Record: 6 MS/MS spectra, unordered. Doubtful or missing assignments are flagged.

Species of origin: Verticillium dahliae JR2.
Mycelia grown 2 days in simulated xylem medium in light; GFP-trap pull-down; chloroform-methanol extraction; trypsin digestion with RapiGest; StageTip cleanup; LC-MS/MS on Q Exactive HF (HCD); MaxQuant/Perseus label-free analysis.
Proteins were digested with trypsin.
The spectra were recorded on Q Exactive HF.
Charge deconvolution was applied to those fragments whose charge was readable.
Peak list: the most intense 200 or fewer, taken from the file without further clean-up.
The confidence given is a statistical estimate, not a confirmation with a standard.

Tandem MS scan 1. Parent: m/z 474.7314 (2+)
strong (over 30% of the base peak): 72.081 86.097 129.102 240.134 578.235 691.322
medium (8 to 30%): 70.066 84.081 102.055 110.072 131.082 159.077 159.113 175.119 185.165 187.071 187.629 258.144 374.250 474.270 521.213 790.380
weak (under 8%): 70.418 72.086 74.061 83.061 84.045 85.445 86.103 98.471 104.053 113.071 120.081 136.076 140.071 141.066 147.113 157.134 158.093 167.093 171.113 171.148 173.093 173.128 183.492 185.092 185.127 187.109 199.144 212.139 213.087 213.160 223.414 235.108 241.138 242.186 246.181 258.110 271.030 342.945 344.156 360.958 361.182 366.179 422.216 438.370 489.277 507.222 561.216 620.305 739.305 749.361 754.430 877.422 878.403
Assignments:
* 175.119 = y1 +R
* 361.182 = y3 +GE
* 521.213 = y4 +C[+57.0215]
* 578.235 = y5 +G
* 691.322 = y6 +I
* 790.380 = y7 +V
* 877.422 = y8 +S
* 159.077 = b2 +AS
* 258.144 = b3 +V
* 158.093 = y1-NH3
* 344.156 = y3-NH3
* 561.216 = y5-NH3
* 141.066 = b2-H2O
* 240.134 = b3-H2O
* 131.082 = a2
* 159.113 = internal SV-CO
* 171.113 = internal IG
* 185.165 = internal VI-CO
* 187.071 = internal GE
* 187.109 = internal SV
* 213.160 = internal VI
* 72.081 = imm. V
* 84.045 = imm. E-H2O
* 86.097 = imm. L/I
* 102.055 = imm. E
* 241.138 = b3-H2O M+1
Top candidate: ASVIGC[+57.0215]GER
P(correct): 0.99
Calculated monoisotopic mass: 947.4495 Da

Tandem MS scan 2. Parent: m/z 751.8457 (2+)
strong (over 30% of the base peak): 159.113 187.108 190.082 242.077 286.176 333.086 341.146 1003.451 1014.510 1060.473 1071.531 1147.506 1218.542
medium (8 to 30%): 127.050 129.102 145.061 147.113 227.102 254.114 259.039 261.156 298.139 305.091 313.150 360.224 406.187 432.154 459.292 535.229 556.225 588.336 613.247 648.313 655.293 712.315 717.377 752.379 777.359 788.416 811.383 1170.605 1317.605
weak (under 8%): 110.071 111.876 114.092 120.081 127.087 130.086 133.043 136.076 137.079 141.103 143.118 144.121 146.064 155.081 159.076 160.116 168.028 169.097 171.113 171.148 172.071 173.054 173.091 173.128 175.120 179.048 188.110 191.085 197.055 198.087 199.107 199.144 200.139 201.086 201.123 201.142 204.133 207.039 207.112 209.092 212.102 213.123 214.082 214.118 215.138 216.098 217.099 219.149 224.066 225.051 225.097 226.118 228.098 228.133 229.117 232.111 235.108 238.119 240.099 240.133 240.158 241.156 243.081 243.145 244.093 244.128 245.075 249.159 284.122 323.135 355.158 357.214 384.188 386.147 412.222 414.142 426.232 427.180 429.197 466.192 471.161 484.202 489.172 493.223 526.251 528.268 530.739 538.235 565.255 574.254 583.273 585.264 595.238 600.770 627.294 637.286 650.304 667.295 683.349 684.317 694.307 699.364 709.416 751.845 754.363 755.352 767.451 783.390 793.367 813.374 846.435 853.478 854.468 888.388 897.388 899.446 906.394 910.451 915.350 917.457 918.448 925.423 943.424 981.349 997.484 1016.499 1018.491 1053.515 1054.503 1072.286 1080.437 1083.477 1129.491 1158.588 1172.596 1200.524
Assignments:
* 147.113 = y1 +K
* 261.156 = y2 +N
* 360.224 = y3 +V
* 459.292 = y4 +V
* 588.336 = y5 +E
* 717.377 = y6 +E
* 788.416 = y7 +A
* 917.457 = y8 +E
* 1014.510 = y9 +P
* 1071.531 = y10 +G
* 1170.605 = y11 +V
* 173.054 = b1 +[+57.0215]-D
* 333.086 = b2 +C[+57.0215]
* 432.154 = b3 +V
* 489.172 = b4 +G
* 915.350 = b8
* 129.102 = y1-H2O
* 130.086 = y1-NH3
* 243.145 = y2-H2O
* 244.128 = y2-NH3
* 699.364 = y6-H2O
* 899.446 = y8-H2O
* 997.484 = y9-NH3
* 1053.515 = y10-H2O
* 1054.503 = y10-NH3
* 414.142 = b3-H2O
* 471.161 = b4-H2O
* 145.061 = a1
* 305.091 = a2
* 751.845 = prec²⁺
* 284.122 = internal GPE
* 298.139 = internal PEA
* 427.180 = internal PEAE
* 429.197 = internal AEEV
* 556.225 = internal PEAEE
* 655.293 = internal PEAEEV
* 133.043 = imm. C(cam)
* 146.064 = a1 M+1
Top candidate: [+57.0215]-DC[+57.0215]VGPEAEEVVNK
P(correct): 0.70
Not ruled out: D[+57.0215]C[+57.0215]VGPEAEEVVNK, 0.20
The site of the modification is ambiguous.

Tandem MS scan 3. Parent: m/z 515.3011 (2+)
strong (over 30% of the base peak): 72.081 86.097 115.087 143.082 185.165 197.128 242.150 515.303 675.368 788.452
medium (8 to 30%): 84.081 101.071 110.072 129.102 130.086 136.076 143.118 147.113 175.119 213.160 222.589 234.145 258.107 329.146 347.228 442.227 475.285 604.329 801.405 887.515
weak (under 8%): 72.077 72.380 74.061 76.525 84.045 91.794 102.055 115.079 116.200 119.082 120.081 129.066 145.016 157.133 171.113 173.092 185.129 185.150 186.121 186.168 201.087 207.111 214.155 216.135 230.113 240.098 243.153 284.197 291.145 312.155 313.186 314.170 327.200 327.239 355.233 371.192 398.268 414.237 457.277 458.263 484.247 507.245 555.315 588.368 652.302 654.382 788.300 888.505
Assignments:
* 147.113 = y1 +K
* 234.145 = y2 +S
* 347.228 = y3 +I
* 475.285 = y4 +Q
* 604.329 = y5 +E
* 675.368 = y6 +A
* 788.452 = y7 +L
* 887.515 = y8 +V
* 143.082 = b2 +AA
* 242.150 = b3 +V
* 355.233 = b4 +L
* 555.315 = b6 +AE
* 129.102 = y1-H2O
* 130.086 = y1-NH3
* 216.135 = y2-H2O
* 457.277 = y4-H2O
* 458.263 = y4-NH3
* 115.087 = a2
* 214.155 = a3
* 327.239 = a4
* 515.303 = prec²⁺
* 143.118 = internal AV-CO
* 157.133 = internal LA-CO
* 171.113 = internal AV
* 173.092 = internal AE-CO
* 185.129 = internal LA
* 185.165 = internal VL-CO
* 201.087 = internal AE
* 213.160 = internal VL
* 230.113 = internal EQ-CO
* 240.098 = internal EQ-H2O
* 258.107 = internal EQ
* 284.197 = internal AVL
* 314.170 = internal LAE
* 329.146 = internal AEQ
* 371.192 = internal EQI
* 442.227 = internal LAEQ
* 72.081 = imm. V
* 84.045 = imm. E-H2O
* 84.081 = imm. K-NH3
* 86.097 = imm. L/I
* 101.071 = imm. Q
* 102.055 = imm. E
* 186.168 = internal VL-CO M+1
* 243.153 = b3 M+1
Top candidate: AAVLAEQISK
P(correct): 0.99
Calculated monoisotopic mass: 1028.5866 Da

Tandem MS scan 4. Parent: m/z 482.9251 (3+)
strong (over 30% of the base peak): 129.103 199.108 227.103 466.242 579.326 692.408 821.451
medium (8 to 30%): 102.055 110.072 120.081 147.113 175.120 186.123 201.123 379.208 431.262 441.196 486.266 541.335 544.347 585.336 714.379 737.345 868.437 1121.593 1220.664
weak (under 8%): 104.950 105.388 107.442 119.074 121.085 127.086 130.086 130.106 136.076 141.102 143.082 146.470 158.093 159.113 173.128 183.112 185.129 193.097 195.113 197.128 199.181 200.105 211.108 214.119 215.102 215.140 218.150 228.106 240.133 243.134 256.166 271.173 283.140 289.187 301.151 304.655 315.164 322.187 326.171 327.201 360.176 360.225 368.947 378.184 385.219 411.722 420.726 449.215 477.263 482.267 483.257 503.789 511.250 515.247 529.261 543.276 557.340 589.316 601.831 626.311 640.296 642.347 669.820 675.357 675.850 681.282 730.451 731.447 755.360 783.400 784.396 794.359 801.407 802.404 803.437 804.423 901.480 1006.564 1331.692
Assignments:
* 175.120 = y1 +R
* 322.187 = y2 +F
* 379.208 = y3 +G
* 466.242 = y4 +S
* 579.326 = y5 +I
* 692.408 = y6 +L
* 821.451 = y7 +E
* 1006.564 = y9 +GK
* 503.789 = y9²⁺
* 1121.593 = y10 +D
* 1220.664 = y11 +V
* 675.357 = y12²⁺ +E
* 227.103 = b2 +PE
* 326.171 = b3 +V
* 441.196 = b4 +D
* 626.311 = b6 +GK
* 755.360 = b7 +E
* 378.184 = b7²⁺
* 868.437 = b8 +L
* 158.093 = y1-NH3
* 449.215 = y4-NH3
* 803.437 = y7-H2O
* 804.423 = y7-NH3
* 601.831 = y11-H2O²⁺
* 1331.692 = y12-H2O
* 304.655 = b6-H2O²⁺
* 737.345 = b7-H2O
* 199.108 = a2
* 173.128 = internal IS-CO
* 183.112 = internal IS-H2O
* 186.123 = internal GK
* 201.123 = internal IS
* 215.102 = internal VD
* 215.140 = internal EL-CO
* 243.134 = internal EL
* 301.151 = internal DGK
* 315.164 = internal GKE
* 102.055 = imm. E
* 120.081 = imm. F
* 121.085 = imm. F M+1
* 228.106 = b2 M+1
Top candidate: PEVDGKELISGFR
P(correct): 0.99
Calculated monoisotopic mass: 1445.7514 Da

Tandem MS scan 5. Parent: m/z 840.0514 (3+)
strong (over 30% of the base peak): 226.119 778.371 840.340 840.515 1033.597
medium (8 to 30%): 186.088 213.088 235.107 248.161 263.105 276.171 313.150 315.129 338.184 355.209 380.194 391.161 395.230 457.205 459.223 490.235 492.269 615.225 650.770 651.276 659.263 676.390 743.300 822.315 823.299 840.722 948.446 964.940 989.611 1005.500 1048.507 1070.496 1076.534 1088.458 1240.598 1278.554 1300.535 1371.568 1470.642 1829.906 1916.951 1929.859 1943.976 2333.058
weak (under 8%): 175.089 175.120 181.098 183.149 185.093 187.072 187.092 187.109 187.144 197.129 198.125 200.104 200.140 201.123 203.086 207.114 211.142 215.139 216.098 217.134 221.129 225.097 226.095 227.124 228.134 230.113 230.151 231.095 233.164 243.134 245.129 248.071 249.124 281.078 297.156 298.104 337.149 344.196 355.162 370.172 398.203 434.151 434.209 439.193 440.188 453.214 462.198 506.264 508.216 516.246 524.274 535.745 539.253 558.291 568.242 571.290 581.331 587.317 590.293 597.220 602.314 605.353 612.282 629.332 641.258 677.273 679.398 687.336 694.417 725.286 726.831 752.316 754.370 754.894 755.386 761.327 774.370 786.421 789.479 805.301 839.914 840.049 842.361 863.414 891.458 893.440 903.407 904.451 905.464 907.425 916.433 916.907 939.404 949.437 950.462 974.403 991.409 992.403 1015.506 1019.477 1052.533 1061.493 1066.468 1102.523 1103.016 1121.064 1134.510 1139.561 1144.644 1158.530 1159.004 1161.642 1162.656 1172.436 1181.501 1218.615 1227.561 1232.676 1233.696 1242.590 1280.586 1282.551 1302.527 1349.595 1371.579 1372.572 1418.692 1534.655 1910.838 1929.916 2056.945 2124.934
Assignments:
* 248.161 = y2 +TK
* 395.230 = y3 +F
* 524.274 = y4 +E
* 774.370 = y6 +SY
* 903.407 = y7 +E
* 1066.468 = y8 +Y
* 1300.535 = y10 +PD[+21.9819]
* 650.770 = y10²⁺
* 1371.568 = y11 +A
* 1470.642 = y12 +V
* 964.940 = y16²⁺
* 2056.945 = y17 +K
* 1102.523 = y18²⁺ +F
* 2333.058 = y19 +E
* 186.088 = b2 +GQ
* 315.129 = b3 +E
* 462.198 = b4 +F
* 590.293 = b5 +K
* 687.336 = b6 +P
* 786.421 = b7 +V
* 1048.507 = b9 +FD
* 1218.615 = b11 +VA
* 726.831 = b13²⁺ +PD[+21.9819]
* 230.151 = y2-H2O
* 506.264 = y4-H2O
* 677.273 = y11-H2O²⁺
* 1910.838 = y16-H2O
* 1158.530 = y19-NH3²⁺
* 298.104 = b3-NH3
* 516.246 = b9-NH3²⁺
* 840.049 = prec³⁺
* 344.196 = internal PVF
* 459.223 = internal PVFD
* 558.291 = internal PVFDV
* 629.332 = internal PVFDVA
* 187.092 = b2 M+1
* 651.276 = y10²⁺ M+1
* 1103.016 = y18²⁺ M+1
* 1372.572 = y11 M+1
Top candidate: GQEFKPVFDVAPDYESYEFTK + a sodium ion in place of a proton (+21.982 Da) (site open)
P(correct): 0.90

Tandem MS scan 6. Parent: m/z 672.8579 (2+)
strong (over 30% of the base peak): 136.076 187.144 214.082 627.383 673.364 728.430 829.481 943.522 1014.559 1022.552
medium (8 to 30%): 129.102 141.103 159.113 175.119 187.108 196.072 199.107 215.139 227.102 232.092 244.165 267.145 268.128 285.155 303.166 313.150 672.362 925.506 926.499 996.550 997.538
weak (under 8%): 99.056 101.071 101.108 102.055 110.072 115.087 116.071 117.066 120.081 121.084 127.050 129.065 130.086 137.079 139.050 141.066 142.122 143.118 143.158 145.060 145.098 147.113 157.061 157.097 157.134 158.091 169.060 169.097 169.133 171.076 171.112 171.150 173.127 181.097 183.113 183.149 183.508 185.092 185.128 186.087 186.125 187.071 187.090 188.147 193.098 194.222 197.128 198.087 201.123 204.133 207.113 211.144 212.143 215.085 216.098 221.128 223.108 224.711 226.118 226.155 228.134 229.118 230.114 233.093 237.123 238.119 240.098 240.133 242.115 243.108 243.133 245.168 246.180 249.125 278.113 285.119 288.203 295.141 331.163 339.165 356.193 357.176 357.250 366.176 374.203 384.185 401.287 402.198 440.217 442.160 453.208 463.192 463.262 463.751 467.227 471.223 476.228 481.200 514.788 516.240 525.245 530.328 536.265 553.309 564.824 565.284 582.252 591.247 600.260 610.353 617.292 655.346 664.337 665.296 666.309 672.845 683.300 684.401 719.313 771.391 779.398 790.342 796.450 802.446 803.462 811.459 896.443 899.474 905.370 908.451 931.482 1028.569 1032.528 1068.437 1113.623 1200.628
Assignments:
* 175.119 = y1 +R
* 288.203 = y2 +L
* 401.287 = y3 +L
* 530.328 = y4 +E
* 627.383 = y5 +P
* 728.430 = y6 +T
* 829.481 = y7 +T
* 943.522 = y8 +N
* 1014.559 = y9 +A
* 1113.623 = y10 +V
* 145.060 = b2 +GS
* 232.092 = b3 +S
* 331.163 = b4 +V
* 402.198 = b5 +A
* 516.240 = b6 +N
* 617.292 = b7 +T
* 158.091 = y1-NH3
* 610.353 = y5-NH3
* 925.506 = y8-H2O
* 926.499 = y8-NH3
* 463.262 = y8-H2O²⁺
* 463.751 = y8-NH3²⁺
* 996.550 = y9-H2O
* 997.538 = y9-NH3
* 127.050 = b2-H2O
* 214.082 = b3-H2O
* 313.150 = b4-H2O
* 384.185 = b5-H2O
* 600.260 = b7-NH3
* 117.066 = a2
* 303.166 = a4
* 374.203 = a5
* 143.118 = internal VA-CO
* 159.113 = internal SV-CO
* 169.097 = internal SV-H2O
* 171.112 = internal VA
* 181.097 = internal TP-H2O
* 186.087 = internal AN
* 187.108 = internal SV
* 198.087 = internal NT-H2O
* 199.107 = internal TP
* 215.139 = internal EL-CO
* 216.098 = internal NT
* 227.102 = internal PE
* 243.133 = internal EL
* 285.155 = internal VAN
* 102.055 = imm. E
* 187.090 = internal AN M+1
* 215.085 = b3-H2O M+1
* 233.093 = b3 M+1
Top candidate: GSSVANTTPELLR
P(correct): 0.99
Calculated monoisotopic mass: 1343.7045 Da